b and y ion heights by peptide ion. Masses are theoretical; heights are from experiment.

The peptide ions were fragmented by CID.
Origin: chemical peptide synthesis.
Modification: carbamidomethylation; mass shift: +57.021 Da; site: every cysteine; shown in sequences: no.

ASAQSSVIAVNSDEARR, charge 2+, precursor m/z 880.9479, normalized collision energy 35
331.220 4 y2
358.172 6 b4
402.257 34 y3
445.204 9 b5
509.257 11 y9++
531.300 100 y4
532.236 24 b6
565.799 12 y10++
615.333 9 y11++
631.305 15 b7
646.327 7 y5
658.849 12 y12++
702.365 22 y13++
733.359 18 y6
744.389 12 b8
766.395 13 y14++
793.892 2 b16++
801.913 27 y15++
815.426 20 b9
845.429 22 y16++
847.402 24 y7
914.494 15 b10
946.470 10 y8
1017.507 22 y9
1028.537 4 b11
1115.569 6 b12
1130.591 13 y10
1229.660 6 y11
1230.596 20 b13
1316.692 3 y12
1359.639 3 b14
1403.724 3 y13
1531.782 1 y14
1586.777 44 b16

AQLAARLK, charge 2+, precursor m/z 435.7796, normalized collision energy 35
147.113 14 y1
200.103 61 b2
244.171 8 y4++
260.197 8 y2
279.690 1 y5++
306.185 3 b6++
313.187 24 b3
336.232 13 y6++
384.224 8 b4
400.261 13 y7++
416.298 15 y3
455.261 3 b5
487.335 25 y4
558.372 72 y5
611.362 9 b6
671.456 100 y6
724.446 12 b7
799.515 1 y7

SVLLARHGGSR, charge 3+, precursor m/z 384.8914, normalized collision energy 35
160.090 1 y3++
175.119 1 y1
187.108 8 b2
257.130 1 y5++
262.151 1 y2
300.192 3 b3
319.172 1 y3
320.711 1 b6++
335.181 2 y6++
370.699 13 y7++
376.194 4 y4
413.276 1 b4
417.751 1 b8++
427.241 24 y8++
446.262 1 b9++
483.783 100 y9++
484.313 100 b5
513.253 1 y5
533.317 1 y10++
640.414 1 b6
669.354 1 y6
740.391 1 y7
777.473 1 b7
891.516 1 b9

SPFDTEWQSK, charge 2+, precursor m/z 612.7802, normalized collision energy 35
185.092 7 b2
234.145 16 y2
332.160 17 b3
339.166 1 y5++
362.203 12 y3
389.690 2 y6++
447.187 39 b4
447.204 39 y7++
520.738 39 y8++
548.235 66 b5
548.283 66 y4
569.264 100 y9++
677.278 55 b6
677.325 55 y5
778.373 89 y6
863.357 9 b7
893.400 94 y7
991.416 16 b8
1040.468 77 y8
1078.448 6 b9
1137.521 1 y9

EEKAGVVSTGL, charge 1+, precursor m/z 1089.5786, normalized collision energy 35
377.203 6 y4
387.187 4 b3
458.225 4 b4
515.246 8 b5
575.340 3 y6
614.314 28 b6
632.361 8 y7
703.398 29 y8
713.383 100 b7
800.415 29 b8
831.493 89 y9
901.463 77 b9
958.484 51 b10
960.536 70 y10

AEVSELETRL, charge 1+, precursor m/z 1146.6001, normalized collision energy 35
387.187 1 b4
389.251 29 y3
516.230 3 b5
518.293 9 y4
629.314 5 b6
631.377 32 y5
758.357 2 b7
760.420 6 y6
847.452 4 y7
859.404 3 b8
946.520 100 y8
1015.505 35 b9
1075.563 1 y9